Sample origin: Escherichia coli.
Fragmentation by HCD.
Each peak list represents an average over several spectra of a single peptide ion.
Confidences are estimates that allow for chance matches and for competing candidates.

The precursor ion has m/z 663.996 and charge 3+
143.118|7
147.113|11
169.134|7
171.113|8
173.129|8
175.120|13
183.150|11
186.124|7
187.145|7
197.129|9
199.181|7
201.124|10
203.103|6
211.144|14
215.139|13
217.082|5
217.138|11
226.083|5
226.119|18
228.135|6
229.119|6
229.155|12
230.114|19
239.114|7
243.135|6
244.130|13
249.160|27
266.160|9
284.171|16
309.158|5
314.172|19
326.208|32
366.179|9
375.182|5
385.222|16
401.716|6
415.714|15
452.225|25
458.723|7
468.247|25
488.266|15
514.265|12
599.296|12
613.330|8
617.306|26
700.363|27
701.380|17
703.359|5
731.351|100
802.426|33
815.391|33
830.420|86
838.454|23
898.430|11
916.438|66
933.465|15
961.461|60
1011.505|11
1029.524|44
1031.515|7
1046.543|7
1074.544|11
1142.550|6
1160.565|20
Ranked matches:
1) RSMLENVMLTDSVETHK 99%
Cleavages seen: 14 of 16; Organism: Escherichia coli; Order not fixed by the main ion series: R1-M3
Peak assignments:
* 147.113 = y1
* 284.171 = y2
* 385.222 = y3
* 514.265 = y4
* 613.330 = y5
* 700.363 = y6
* 815.391 = y7
* 916.438 = y8
* 458.723 = y8^2+
* 1029.524 = y9
* 1160.565 = y10
* 375.182 = b3
* 488.266 = b4
* 617.306 = b5
* 309.158 = b5^2+
* 731.351 = b6
* 366.179 = b6^2+
* 830.420 = b7
* 415.714 = b7^2+
* 961.461 = b8
* 1074.544 = b9
* 266.160 = y2-H2O
* 898.430 = y8-H2O
* 1011.505 = y9-H2O
* 1142.550 = y10-H2O
* 599.296 = b5-H2O
* 703.359 = a6
* 802.426 = a7
* 933.465 = a8
* 1046.543 = a9
* 187.145 = int(LT-CO)
* 197.129 = int(LT-H2O)
* 201.124 = int(VE-CO)
* 215.139 = int(LT)
* 217.082 = int(TD)
* 229.119 = int(VE)
* 239.114 = int(TH)
* 243.135 = int(LE)